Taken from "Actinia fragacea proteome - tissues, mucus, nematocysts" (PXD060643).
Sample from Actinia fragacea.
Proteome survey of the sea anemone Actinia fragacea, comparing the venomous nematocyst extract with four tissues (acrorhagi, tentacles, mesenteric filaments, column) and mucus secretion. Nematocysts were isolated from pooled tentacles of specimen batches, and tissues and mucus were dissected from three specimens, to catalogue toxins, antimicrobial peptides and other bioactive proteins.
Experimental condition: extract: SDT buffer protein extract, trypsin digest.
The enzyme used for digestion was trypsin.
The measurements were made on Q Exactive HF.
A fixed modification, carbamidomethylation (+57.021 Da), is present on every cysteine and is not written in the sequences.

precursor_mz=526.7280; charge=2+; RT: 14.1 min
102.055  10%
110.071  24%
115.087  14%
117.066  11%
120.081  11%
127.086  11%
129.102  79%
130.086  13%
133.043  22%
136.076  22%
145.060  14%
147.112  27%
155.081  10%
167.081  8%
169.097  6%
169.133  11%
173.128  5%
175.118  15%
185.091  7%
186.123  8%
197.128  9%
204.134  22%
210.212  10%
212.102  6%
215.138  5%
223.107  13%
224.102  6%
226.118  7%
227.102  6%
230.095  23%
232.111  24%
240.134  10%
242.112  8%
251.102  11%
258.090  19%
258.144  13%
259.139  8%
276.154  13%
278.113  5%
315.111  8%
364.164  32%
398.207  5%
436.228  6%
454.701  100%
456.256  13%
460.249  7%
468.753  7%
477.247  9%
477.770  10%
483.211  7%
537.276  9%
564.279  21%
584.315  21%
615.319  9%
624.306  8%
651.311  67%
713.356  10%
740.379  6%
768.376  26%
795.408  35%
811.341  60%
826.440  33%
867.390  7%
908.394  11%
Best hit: SGPCSSLCGK
Assignment confidence: 99%
Mods: only the fixed ones | Chemical formula: C40H69N13O16S2 | Calculated mass: 1051.4427 Da | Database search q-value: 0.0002 | Stretches of unproven order: none
Peak labels:
102.055  10% = unknown
110.071  24% = unknown
115.087  14% = unknown
117.066  11% = a2+
120.081  11% = unknown
127.086  11% = unknown
129.102  79% = y1-H2O+
130.086  13% = y1-NH3+
133.043  22% = C(cam) immonium
136.076  22% = unknown
145.060  14% = b2+
147.112  27% = y1+
155.081  10% = unknown
167.081  8% = unknown
169.097  6% = unknown
169.133  11% = unknown
173.128  5% = unknown
175.118  15% = unknown
185.091  7% = unknown
186.123  8% = y2-H2O+
197.128  9% = unknown
204.134  22% = y2+
210.212  10% = unknown
212.102  6% = unknown
215.138  5% = unknown
223.107  13% = unknown
224.102  6% = b3-H2O+
226.118  7% = unknown
227.102  6% = unknown
230.095  23% = unknown
232.111  24% = unknown
240.134  10% = unknown
242.112  8% = b3+
251.102  11% = unknown
258.090  19% = unknown
258.144  13% = unknown
259.139  8% = unknown
276.154  13% = unknown
278.113  5% = unknown
315.111  8% = int. GPC
364.164  32% = y3+
398.207  5% = unknown
436.228  6% = unknown
454.701  100% = y8++
456.256  13% = unknown
460.249  7% = unknown
468.753  7% = unknown
477.247  9% = y4+
477.770  10% = unknown
483.211  7% = y9++
537.276  9% = unknown
564.279  21% = y5+
584.315  21% = unknown
615.319  9% = unknown
624.306  8% = unknown
651.311  67% = y6+
713.356  10% = unknown
740.379  6% = unknown
768.376  26% = unknown
795.408  35% = unknown
811.341  60% = y7+
826.440  33% = unknown
867.390  7% = unknown
908.394  11% = y8+